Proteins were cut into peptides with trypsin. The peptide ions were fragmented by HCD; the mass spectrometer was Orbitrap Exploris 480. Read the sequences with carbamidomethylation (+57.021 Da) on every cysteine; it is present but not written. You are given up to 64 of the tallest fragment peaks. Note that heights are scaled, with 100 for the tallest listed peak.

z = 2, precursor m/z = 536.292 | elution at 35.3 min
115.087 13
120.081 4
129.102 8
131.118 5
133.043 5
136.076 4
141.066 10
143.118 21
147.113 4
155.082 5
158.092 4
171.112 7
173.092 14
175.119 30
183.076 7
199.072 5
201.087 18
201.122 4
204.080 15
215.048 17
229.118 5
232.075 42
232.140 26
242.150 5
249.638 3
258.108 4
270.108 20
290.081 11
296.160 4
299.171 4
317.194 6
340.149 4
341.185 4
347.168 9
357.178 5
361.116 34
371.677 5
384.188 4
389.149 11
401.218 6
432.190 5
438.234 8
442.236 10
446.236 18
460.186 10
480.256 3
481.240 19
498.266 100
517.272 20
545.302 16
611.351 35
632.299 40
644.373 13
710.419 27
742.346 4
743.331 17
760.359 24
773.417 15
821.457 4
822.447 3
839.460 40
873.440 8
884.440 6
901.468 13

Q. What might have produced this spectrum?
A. AVQEVVEAAR [very high]

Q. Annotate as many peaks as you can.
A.
| m/z | ion |
|---|---|
| 175.119 | y1 +R |
| 317.194 | y3 +AA |
| 446.236 | y4 +E |
| 545.302 | y5 +V |
| 644.373 | y6 +V |
| 773.417 | y7 +E |
| 901.468 | y8 +Q |
| 171.112 | b2 +AV |
| 299.171 | b3 +Q |
| 158.092 | y1-NH3 |
| 884.440 | y8-NH3 |
| 442.236 | y8-H2O^2 |
| 143.118 | a2 |